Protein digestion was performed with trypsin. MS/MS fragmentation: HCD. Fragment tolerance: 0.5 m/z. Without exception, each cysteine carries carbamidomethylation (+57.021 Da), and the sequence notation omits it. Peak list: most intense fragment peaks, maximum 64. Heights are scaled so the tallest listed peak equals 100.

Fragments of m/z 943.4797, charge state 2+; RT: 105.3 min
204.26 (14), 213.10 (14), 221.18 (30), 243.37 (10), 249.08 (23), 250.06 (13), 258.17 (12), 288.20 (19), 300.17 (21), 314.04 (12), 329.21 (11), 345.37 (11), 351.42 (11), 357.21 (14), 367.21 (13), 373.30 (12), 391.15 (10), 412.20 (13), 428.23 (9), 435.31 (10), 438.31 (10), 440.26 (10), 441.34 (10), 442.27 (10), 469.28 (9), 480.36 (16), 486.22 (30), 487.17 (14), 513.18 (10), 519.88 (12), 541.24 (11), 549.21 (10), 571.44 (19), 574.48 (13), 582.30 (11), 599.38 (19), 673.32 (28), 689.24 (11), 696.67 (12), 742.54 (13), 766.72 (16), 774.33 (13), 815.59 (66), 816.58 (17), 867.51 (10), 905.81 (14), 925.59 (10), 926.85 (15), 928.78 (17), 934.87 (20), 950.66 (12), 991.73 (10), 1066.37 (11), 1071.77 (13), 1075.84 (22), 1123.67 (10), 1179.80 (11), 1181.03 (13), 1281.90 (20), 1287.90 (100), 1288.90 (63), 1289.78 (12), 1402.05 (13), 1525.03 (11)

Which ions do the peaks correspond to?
{"y2": 288.20, "y7": 815.59, "y8": 928.78, "y9": 1075.84, "y11": 1287.90, "b3": 300.17, "b4": 357.21, "b5": 486.22, "b6": 599.38, "b7": 696.67, "b10": 1071.77, "a4": 329.21, "a6 or y5-H2O": 571.44, "p-H2O++": 934.87, "y7 isotope": 816.58, "y11 isotope": 1288.90}

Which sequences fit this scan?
{"LDAGELPDFLPETAEIR": "very high, 99%"}

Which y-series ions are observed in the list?
y2, y7, y8, y9 and y11.

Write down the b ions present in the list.
b3, b4, b5, b6, b7 and b10.

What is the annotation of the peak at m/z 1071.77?
The ion b10 gives the peak at m/z 1071.77; it corresponds to the first 10 residues (LDAGELPDFL), charge 1+.

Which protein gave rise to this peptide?
Malate synthase (DR_A0277, Q9RYN3), residues 57 to 73.